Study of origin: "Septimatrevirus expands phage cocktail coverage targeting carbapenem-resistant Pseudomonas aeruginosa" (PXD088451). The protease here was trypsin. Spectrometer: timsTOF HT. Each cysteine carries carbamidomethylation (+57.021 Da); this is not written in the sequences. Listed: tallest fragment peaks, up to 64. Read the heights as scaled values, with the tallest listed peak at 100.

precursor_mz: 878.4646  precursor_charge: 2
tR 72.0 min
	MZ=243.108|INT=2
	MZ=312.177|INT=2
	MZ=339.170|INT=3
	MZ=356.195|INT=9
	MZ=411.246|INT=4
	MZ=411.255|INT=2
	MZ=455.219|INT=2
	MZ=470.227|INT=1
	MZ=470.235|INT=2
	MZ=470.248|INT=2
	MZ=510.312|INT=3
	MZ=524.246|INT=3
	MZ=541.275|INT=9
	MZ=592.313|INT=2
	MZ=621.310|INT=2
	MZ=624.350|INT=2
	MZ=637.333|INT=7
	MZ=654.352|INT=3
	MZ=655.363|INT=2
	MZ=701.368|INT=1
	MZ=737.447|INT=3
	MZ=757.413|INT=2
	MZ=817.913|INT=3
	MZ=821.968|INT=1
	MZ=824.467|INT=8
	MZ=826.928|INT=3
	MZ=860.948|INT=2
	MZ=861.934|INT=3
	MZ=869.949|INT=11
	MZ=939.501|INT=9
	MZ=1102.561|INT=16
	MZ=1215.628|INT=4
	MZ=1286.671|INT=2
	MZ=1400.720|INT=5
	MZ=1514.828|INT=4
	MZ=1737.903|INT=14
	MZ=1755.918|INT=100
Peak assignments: 312.177 = y2 | 411.246 = y3 | 510.312 = y4 | 624.350 = y5 | 737.447 = y6 | 824.467 = y7 | 939.501 = y8 | 470.248 = y8^2 | 1102.561 = y9 | 1215.628 = y10 | 1286.671 = y11 | 1400.720 = y12 | 757.413 = y13^2 | 243.108 = b2 | 356.195 = b3 | 470.235 = b4 | 541.275 = b5 | 654.352 = b6 | 339.170 = b3-NH3 | 524.246 = b5-NH3 | 637.333 = b6-NH3 | 869.949 = parent-NH3^2 | 1755.918 = parent
Proposed sequence: NQLNALYDSLNVVHR
Chance of being right: 99%
Matched intensity: 83% | Bonds covered: 12 of 14 | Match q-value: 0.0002 | Observed mass: 1754.915 Da | Stretches of unproven order: N1-Q2, H14-R15